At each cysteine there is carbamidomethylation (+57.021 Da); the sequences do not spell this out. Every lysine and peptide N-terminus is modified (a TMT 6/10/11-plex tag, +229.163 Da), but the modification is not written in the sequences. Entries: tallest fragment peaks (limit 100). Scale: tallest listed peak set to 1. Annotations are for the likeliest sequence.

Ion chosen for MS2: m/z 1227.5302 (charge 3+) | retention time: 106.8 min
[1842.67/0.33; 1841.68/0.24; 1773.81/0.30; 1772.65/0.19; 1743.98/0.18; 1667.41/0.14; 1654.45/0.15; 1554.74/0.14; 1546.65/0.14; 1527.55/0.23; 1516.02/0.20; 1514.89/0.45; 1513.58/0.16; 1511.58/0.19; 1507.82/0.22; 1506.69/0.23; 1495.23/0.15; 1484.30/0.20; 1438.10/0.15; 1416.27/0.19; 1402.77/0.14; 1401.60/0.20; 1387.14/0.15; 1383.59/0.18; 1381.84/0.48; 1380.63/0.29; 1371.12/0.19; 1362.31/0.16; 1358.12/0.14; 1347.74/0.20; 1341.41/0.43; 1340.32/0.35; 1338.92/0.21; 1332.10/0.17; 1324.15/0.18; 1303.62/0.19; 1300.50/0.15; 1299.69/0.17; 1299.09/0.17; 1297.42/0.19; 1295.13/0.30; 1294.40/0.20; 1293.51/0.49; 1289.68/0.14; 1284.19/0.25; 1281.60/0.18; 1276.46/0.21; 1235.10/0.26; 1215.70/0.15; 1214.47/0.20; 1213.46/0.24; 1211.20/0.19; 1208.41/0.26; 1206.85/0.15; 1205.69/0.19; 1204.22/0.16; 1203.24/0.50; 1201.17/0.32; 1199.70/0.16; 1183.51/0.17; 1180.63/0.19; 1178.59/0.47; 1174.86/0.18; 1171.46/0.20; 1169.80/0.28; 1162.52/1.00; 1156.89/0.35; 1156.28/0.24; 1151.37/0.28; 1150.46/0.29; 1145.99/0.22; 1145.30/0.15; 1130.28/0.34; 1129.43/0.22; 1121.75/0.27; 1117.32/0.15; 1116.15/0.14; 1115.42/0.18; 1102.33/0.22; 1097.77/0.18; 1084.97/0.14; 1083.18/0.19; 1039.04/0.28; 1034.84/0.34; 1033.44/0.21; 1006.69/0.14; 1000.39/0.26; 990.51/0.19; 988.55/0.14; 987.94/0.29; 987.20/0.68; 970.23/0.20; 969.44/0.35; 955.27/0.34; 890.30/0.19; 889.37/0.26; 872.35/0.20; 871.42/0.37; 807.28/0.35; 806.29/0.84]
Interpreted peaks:
y6: 806.29
y7: 987.20
y8: 1115.42
y10: 1341.41
y12: 1513.58
y14^2: 871.42
y15^2: 955.27
y16^2: 990.51
y17^2: 1039.04
y23^2: 1381.84
b9: 1033.44
b11: 1293.51
b12: 1380.63
b16: 1772.65
b24^2: 1347.74
y7-H3PO4: 889.37
y13-H3PO4: 1546.65
b10-H2O: 1162.52
b11-NH3: 1276.46
b14-H3PO4: 1506.69
b17-H3PO4: 1841.68
y6 13C: 807.28
b11 13C: 1294.40
b14-H3PO4 13C: 1507.82
Peptide matches:
1. VASSSSGNNFLSGS(+79.97)PAS(+79.97)PMGDILQT(+79.97)PQFQMR	more likely than not, 75%
2. VASSSSGNNFLS(+79.97)GSPAS(+79.97)PMGDILQT(+79.97)PQFQMR	less likely, 5%
Same sequence; the site is what is uncertain.
Protein: Nuclear mitotic apparatus protein 1 (NUMA1, Q14980)
Observed mass: 3679.569 Da

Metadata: Sample species: Homo sapiens. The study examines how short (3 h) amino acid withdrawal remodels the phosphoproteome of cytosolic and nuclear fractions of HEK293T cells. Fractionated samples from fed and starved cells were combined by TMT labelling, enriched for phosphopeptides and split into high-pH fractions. Sample conditions: strain: HEK293T; material: cells; extract: phosphopeptide enrichment (Fe-NTA); fraction: 5. Protease for the digest: trypsin. The spectra come from Orbitrap Fusion Lumos, and fragmentation was by CID. Fragments were measured at unit resolution, so match them within 0.5 m/z.